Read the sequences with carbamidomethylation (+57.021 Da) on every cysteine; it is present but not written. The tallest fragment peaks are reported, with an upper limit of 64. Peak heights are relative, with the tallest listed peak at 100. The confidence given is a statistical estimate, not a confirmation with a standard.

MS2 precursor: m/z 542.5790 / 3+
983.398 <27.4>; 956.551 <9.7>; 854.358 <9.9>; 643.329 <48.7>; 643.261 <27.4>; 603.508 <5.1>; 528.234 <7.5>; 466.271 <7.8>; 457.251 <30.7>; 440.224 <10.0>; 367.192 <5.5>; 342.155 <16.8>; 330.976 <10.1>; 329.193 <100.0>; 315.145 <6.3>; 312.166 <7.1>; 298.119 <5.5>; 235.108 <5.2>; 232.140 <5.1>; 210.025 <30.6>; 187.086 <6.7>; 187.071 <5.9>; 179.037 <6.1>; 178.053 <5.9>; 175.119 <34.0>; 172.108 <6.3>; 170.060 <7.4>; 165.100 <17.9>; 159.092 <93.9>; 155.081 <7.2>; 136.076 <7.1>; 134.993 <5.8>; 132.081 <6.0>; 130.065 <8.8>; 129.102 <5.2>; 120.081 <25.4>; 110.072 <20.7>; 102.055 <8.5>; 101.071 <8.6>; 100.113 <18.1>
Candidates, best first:
1) FGHWDPGGEWQPGR (99%)
Chemical formula: C75H96N22O20
Calculated mass: 1624.7171 Da
Mass error: -1.2 ppm
Share of listed intensity explained: 77%
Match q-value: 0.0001
Taxon: Mus musculus
Neutral mass: 1624.715 Da
Order not fixed by the main ion series: F1-H3, P6-G8
Annotated peaks: 329.193 -> y3; 159.092 -> immonium W; 643.329 -> y5; 175.119 -> y1; 457.251 -> y4; 983.398 -> b9; 643.261 -> b5; 120.081 -> immonium F; 110.072 -> immonium H; 165.100 -> y3++; 342.155 -> b3; 440.224 -> y4-NH3; 854.358 -> b8; 101.071 -> immonium Q; 102.055 -> immonium E; 528.234 -> b4; 155.081 -> PG internal; 312.166 -> y3-NH3; 187.086 -> b2-H2O; 315.145 -> WQ internal; 187.071 -> GE internal; 232.140 -> y2

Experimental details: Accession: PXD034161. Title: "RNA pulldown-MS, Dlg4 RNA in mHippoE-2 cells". The sample comes from Mus musculus. The study seeks RNA-binding proteins that prefer m6A-modified RNA, using a biotinylated RNA bait from a known m6A site in the Dlg4 (PSD-95) mRNA 3'-UTR. Lysates of a mouse hippocampal cell line were pulled down with m6A-RNA, unmodified A-RNA or no RNA, and the eluates were compared by proteomics. The sample: strain: mHippoE-2; material: hippocampal cell line lysate; extract: RNA pulldown, streptavidin-agarose, biotin elution. The protease here was trypsin. The instrument in this experiment was Q Exactive HF.